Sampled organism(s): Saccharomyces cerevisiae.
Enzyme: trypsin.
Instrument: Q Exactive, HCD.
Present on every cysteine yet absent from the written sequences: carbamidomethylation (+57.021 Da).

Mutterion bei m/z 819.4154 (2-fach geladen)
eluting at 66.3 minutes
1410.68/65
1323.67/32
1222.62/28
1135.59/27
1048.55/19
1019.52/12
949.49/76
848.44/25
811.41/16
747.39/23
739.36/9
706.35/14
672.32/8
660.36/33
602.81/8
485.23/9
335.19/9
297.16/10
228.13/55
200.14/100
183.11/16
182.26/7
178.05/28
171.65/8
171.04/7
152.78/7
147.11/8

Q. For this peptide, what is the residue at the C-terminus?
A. Lysine, K.

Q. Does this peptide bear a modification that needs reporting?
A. No.

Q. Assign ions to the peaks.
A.
ion	m/z
y1	147.11
a2	200.14
b2	228.13
b3-H2O	297.16
y3	335.19
b5-H2O	485.23
y12-H2O++	602.81
y6	660.36
b7-NH3	672.32
y7	747.39
y8	848.44
y9	949.49
y10	1048.55
y11	1135.59
y12	1222.62
y13	1323.67
y14	1410.68

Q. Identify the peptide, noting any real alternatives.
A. NISTSSVTTSPVESTK (0.99)